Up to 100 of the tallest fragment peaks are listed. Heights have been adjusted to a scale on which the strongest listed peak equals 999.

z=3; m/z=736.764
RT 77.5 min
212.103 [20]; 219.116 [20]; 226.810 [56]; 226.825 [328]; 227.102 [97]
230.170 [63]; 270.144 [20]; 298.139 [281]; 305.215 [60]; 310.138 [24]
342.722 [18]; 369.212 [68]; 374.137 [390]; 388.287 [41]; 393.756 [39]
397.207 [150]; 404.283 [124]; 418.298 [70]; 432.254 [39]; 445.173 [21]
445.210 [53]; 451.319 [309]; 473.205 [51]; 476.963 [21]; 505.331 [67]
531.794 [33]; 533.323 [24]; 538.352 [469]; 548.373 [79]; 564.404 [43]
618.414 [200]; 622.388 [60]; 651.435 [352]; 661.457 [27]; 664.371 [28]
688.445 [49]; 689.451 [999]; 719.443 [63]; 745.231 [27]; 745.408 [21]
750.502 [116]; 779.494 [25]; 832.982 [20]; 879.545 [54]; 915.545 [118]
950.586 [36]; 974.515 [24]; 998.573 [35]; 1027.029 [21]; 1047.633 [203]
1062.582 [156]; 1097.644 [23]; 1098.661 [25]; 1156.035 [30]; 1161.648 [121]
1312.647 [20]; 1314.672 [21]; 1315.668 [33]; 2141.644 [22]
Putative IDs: {"[+304.2071]-VTLAPEM[+15.9949]VPAEVISK[+304.2071]": 0.99}
Modified residues: a TMTpro tag on the N-terminus, oxidation on M7 and a TMTpro tag on K15; Chemical formula: C87[13C]14H172N18[15N]4O29S; Theoretical neutral mass: 2207.2732 Da; Backbone bonds with an ion: 13 of 14; Precursor neutral mass: 2207.270 Da
Labelled peaks: b4 (689.45), y2 (538.35), int(PEM[+15.9949]) (374.14), y3 (651.44), y1 (451.32), int(APE) (298.14), y7 (1047.63), b3 (618.41), b7 (1062.58), int(VPAE) (397.21), b1 (404.28), b8 (1161.65), b6 (915.55), y4 (750.50), int(PE) (227.10), b2 (505.33), cleaved tag (305.22), y5 (879.55), int(PEM[+15.9949]V) (473.21), y6 (950.59), a4 (661.46), int(APEM[+15.9949]) (445.17)

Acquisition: Enzymatic digestion was performed using trypsin. Recorded on Orbitrap Fusion Lumos.